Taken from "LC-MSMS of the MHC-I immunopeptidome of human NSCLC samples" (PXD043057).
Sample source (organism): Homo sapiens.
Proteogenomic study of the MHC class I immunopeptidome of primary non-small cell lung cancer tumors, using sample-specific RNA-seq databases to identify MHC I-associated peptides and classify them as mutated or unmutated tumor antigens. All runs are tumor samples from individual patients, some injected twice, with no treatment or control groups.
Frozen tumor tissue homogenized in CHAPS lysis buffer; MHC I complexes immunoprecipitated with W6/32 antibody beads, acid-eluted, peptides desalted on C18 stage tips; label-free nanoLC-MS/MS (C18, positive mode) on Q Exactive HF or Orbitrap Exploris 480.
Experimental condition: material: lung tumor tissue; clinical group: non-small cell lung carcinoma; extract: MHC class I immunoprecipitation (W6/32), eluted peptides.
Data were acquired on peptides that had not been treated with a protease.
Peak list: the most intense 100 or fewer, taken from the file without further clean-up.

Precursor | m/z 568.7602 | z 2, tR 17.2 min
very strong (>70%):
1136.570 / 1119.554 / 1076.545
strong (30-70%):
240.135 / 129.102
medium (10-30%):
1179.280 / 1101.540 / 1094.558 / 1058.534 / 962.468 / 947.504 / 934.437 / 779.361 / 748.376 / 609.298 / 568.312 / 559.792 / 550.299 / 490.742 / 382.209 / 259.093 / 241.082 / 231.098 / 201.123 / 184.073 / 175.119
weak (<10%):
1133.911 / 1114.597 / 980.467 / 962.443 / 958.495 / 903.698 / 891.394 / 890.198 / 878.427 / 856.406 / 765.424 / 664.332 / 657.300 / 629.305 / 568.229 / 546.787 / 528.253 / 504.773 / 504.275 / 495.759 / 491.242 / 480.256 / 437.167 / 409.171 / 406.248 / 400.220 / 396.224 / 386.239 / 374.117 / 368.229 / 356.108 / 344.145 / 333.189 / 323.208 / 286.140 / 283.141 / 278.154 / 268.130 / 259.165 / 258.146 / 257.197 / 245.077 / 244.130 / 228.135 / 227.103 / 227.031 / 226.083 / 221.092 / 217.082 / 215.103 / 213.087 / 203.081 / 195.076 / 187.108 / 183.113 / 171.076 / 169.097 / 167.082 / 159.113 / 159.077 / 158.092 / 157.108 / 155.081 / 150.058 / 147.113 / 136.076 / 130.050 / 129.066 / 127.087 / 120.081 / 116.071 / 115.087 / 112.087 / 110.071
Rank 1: EEVDEEKKM
Probability correct: 90%
Modifications: none | Molecular formula: C46H77N11O20S | Monoisotopic mass: 1135.5067 Da | Precursor error: -0.8 ppm | Backbone bonds with an ion: 6 of 8 | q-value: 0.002 | From protein: Tyrosine-protein kinase BAZ1B (BAZ1B, Q9UIG0) | Protein positions: 1131-1139 | Protein's organism: Homo sapiens
Peaks accounted for: 150.058 y(1), 278.154 y(2), 406.248 y(3), 664.332 y(5), 779.361 y(6), 878.427 y(7), 259.093 b(2), 241.082 b(2)-H2O, 231.098 a(2)